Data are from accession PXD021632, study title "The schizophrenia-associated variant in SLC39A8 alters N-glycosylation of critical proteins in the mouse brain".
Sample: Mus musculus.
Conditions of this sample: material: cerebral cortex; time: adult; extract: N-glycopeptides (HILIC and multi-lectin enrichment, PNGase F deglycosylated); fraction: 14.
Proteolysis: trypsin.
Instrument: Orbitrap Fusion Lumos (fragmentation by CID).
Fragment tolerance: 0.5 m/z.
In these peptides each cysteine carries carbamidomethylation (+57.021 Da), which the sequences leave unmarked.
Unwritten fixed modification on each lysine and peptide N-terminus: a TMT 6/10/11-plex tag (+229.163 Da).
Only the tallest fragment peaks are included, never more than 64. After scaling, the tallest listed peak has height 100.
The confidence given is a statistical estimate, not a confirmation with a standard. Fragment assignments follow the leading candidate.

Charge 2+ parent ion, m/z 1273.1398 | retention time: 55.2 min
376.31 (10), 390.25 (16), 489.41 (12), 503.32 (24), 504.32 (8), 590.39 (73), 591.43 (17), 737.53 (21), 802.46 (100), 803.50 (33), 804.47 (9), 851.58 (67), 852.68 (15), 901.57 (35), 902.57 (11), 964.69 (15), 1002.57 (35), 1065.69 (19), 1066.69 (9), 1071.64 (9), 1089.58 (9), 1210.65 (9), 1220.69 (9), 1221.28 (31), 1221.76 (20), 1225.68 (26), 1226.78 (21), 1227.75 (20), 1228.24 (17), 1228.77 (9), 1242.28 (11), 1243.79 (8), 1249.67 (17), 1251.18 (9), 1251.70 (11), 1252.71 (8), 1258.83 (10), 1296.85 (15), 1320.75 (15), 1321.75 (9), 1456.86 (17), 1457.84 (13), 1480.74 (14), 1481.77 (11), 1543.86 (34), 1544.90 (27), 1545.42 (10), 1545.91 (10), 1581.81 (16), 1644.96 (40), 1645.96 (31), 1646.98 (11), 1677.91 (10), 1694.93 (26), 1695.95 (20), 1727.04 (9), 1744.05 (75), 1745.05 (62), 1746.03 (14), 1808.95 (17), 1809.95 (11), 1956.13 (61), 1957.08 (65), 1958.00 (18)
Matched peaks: 376.31: y1+, 489.41: y2+, 737.53: y4+, 851.58: y5+, 964.69: y6+, 1065.69: y7+, 1225.68: y8+, 1296.85: y9+, 1456.86: y10+, 1543.86: y11+, 1644.96: y12+, 1744.05: y13+, 1956.13: y15+, 390.25: b1+, 503.32: b2+, 802.46: b5+, 901.57: b6+, 1002.57: b7+, 1089.58: b8+, 1249.67: b9+, 1320.75: b10+, 1480.74: b11+, 1581.81: b12+, 1694.93: b13+, 1808.95: b14+, 1071.64: b8-H2O+, 1677.91: b13-NH3+, 590.39: b3+ or y3+, 504.32: b2+ M+1, 803.50: b5+ M+1, 852.68: y5+ M+1, 902.57: b6+ M+1, 1066.69: y7+ M+1, 1226.78: y8+ M+1, 1321.75: b10+ M+1, 1457.84: y10+ M+1, 1481.77: b11+ M+1, 1544.90: y11+ M+1, 1645.96: y12+ M+1, 1695.95: b13+ M+1, 1745.05: y13+ M+1, 1809.95: b14+ M+1, 1957.08: y15+ M+1
Suggested sequence: CLSPN[Deamidated]VTSCACTINFTLK
Match confidence: strong
Other candidates: none found
Modifications: deamidation on N5 | Calculated mass: 2544.2792 Da | Intensity explained: 81% | Backbone bonds with an ion: 15 of 17 | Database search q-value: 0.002 | Order not fixed by the main ion series: P4-N5, F15-T16